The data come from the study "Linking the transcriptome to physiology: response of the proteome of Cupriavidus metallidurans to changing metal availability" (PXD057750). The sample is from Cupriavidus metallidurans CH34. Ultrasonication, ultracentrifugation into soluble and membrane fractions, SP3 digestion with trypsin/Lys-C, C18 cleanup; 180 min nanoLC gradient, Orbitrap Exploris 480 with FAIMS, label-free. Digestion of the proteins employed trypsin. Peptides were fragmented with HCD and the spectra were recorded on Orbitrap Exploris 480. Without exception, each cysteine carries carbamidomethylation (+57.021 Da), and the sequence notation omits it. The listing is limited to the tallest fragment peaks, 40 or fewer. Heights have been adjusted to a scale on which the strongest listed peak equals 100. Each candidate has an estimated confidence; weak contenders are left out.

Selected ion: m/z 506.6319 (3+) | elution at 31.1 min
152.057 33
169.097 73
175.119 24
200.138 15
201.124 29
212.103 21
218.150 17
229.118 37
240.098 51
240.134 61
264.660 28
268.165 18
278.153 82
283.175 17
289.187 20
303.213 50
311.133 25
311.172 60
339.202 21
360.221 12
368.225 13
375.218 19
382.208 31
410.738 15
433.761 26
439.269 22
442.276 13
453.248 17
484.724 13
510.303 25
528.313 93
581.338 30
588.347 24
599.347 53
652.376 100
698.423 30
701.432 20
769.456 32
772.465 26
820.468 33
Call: AAAKPAAAPAVAPAAAAK
Confidence: confident, 99%
Molecular formula: C68H116N20O19
Theoretical neutral mass: 1516.8726 Da
Precursor error: +0.9 ppm
Explained intensity: 65%
Bond coverage: 11 of 17
Species: Cupriavidus metallidurans
Measured neutral mass: 1516.874 Da
Order not fixed by the main ion series: A1-P5, P13-A14, A17-K18
Interpreted peaks:
* 652.38 = b(8)
* 528.31 = y(6)
* 169.10 = internal PA
* 240.13 = internal PAA
* 311.17 = internal PAAA
* 599.35 = y(7)
* 820.47 = b(10)
* 769.46 = y(9)
* 382.21 = internal PAAAA
* 698.42 = y(8)
* 581.34 = b(7)
* 201.12 = y(2)-NH3
* 264.66 = y(6)++
* 433.76 = y(10)++
* 510.30 = b(6)
* 439.27 = b(5)
* 339.20 = internal APAV
* 289.19 = y(3)
* 375.22 = b(9)++
* 268.17 = internal PAV
* 218.15 = y(2)
* 200.14 = y(2)-H2O
* 410.74 = b(10)++
* 360.22 = y(4)